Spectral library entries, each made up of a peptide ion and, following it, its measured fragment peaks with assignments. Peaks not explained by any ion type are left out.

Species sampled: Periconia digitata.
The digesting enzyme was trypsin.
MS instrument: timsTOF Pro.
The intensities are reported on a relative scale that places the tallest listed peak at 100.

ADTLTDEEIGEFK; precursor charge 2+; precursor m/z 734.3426
m/z 270.105 intensidad 7 "b3-H2O"
m/z 288.117 intensidad 8 "b3"
m/z 294.179 intensidad 4 "y2"
m/z 373.207 intensidad 3 "a4"
m/z 383.189 intensidad 6 "b4-H2O"
m/z 401.200 intensidad 4 "b4"
m/z 405.210 intensidad 5 "y3-H2O"
m/z 423.221 intensidad 3 "y3"
m/z 480.242 intensidad 12 "y4"
m/z 484.237 intensidad 5 "b5-H2O"
m/z 502.247 intensidad 8 "b5"
m/z 593.326 intensidad 11 "y5"
m/z 599.266 intensidad 4 "b6-H2O"
m/z 617.277 intensidad 3 "b6"
m/z 722.370 intensidad 15 "y6"
m/z 746.312 intensidad 4 "b7"
m/z 833.396 intensidad 3 "y7-H2O"
m/z 851.411 intensidad 16 "y7"
m/z 857.354 intensidad 2 "b8-H2O"
m/z 875.357 intensidad 7 "b8"
m/z 966.438 intensidad 50 "y8"
m/z 988.447 intensidad 7 "b9"
m/z 1045.464 intensidad 3 "b10"
m/z 1049.474 intensidad 5 "y9-H2O"
m/z 1067.487 intensidad 100 "y9"
m/z 1180.571 intensidad 28 "y10"
m/z 1263.618 intensidad 30 "y11-H2O"
m/z 1281.615 intensidad 18 "y11"
m/z 1467.672 intensidad 36 "parent"
Conf.: high

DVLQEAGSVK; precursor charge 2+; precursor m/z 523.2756
m/z 215.102 intensidad 2 "b2"
m/z 242.146 intensidad 1 "internal-LQ"
m/z 328.184 intensidad 1 "b3"
m/z 390.231 intensidad 5 "y4"
m/z 461.267 intensidad 12 "y5"
m/z 572.295 intensidad 7 "y6-H2O"
m/z 573.287 intensidad 1 "y6-NH3"
m/z 585.283 intensidad 3 "b5"
m/z 590.309 intensidad 44 "y6"
m/z 700.359 intensidad 8 "y7-H2O"
m/z 701.343 intensidad 31 "y7-NH3"
m/z 718.367 intensidad 72 "y7"
m/z 782.362 intensidad 1 "b8-H2O"
m/z 813.436 intensidad 3 "y8-H2O"
m/z 814.424 intensidad 11 "y8-NH3"
m/z 831.451 intensidad 100 "y8"
Conf.: high